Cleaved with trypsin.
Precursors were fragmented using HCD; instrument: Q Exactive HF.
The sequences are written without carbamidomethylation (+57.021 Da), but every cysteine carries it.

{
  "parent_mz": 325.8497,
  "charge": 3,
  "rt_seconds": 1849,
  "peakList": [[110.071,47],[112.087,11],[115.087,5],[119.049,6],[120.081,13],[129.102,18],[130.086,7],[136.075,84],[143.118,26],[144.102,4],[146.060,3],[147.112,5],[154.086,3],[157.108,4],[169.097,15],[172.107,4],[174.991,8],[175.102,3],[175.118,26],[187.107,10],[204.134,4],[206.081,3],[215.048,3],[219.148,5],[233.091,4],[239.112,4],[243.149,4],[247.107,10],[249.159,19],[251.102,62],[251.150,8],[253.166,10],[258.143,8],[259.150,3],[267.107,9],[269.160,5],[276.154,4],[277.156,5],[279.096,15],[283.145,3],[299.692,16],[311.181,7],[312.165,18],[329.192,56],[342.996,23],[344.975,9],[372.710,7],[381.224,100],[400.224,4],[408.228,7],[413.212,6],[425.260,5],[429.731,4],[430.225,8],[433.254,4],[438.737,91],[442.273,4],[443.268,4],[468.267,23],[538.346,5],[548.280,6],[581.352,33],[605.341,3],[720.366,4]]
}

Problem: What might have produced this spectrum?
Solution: VDYLRPGR
Conf.: very strong, 99%

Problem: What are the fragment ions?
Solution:
- 112.087: R-NH3 immonium
- 136.075: Y immonium
- 157.108: y1-H2O
- 175.118: y1
- 187.107: a2
- 243.149: y4 2+
- 249.159: internal-YL-CO
- 251.102: internal-DY-CO
- 277.156: internal-YL
- 279.096: internal-DY
- 299.692: y5 2+
- 311.181: y3-H2O
- 312.165: y3-NH3
- 329.192: y3
- 381.224: y6 2+
- 429.731: y7-H2O 2+
- 430.225: y7-NH3 2+
- 433.254: internal-YLR
- 438.737: y7 2+
- 468.267: y4-NH3
- 548.280: internal-DYLR
- 581.352: y5-NH3

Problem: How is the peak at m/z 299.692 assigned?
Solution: Identity of m/z 299.692: y5 2+ - the last 5 residues (LRPGR), charge 2+.

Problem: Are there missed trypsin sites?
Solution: Missed sites: 0.

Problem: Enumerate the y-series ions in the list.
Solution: y1, y3, y4, y5, y6 and y7.